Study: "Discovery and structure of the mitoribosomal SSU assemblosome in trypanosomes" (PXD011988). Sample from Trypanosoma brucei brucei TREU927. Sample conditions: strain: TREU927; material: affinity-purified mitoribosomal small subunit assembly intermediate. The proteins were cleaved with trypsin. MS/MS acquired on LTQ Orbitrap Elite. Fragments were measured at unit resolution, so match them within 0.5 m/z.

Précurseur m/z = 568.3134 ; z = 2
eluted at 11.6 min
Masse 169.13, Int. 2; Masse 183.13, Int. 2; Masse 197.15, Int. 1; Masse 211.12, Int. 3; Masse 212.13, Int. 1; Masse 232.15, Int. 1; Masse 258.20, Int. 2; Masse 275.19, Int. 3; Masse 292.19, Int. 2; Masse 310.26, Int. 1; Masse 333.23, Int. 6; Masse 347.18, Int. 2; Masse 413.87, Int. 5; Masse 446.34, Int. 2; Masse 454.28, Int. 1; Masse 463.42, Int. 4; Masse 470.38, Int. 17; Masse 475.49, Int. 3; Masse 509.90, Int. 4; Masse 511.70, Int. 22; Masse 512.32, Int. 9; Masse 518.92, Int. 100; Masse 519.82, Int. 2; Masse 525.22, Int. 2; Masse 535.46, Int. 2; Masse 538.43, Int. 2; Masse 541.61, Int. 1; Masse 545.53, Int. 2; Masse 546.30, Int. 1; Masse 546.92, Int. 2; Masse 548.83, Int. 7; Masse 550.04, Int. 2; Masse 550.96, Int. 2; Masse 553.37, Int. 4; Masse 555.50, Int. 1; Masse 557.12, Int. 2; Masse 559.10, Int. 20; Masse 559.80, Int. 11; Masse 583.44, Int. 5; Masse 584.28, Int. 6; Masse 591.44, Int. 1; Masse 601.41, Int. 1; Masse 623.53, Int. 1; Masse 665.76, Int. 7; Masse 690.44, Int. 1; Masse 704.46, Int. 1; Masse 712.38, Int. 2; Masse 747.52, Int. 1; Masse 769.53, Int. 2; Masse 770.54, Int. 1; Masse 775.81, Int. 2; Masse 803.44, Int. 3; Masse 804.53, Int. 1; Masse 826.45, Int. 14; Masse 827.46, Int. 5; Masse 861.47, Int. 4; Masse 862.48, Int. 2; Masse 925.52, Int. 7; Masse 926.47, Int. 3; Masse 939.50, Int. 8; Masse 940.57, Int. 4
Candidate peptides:
#1 VPLGGEHLTGR - 99%
PTMs: none; Molecular formula: C49H82N16O15; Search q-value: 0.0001; Source protein: Dehydrogenase-like protein (Tb03.27F10.410, Q57WY0); Observed mass: 1134.612 Da
What each peak is: 333.23 y3, 413.87 y8 2+, 446.34 y4, 470.38 y9 2+, 518.92 y10 2+, 553.37 b6, 559.10 precursor-H2O 2+, 583.44 y5, 690.44 b7, 769.53 y7, 770.54 y7 isotope, 803.44 b8, 804.53 b8 isotope, 826.45 y8, 827.46 y8 isotope, 939.50 y9, 940.57 y9 isotope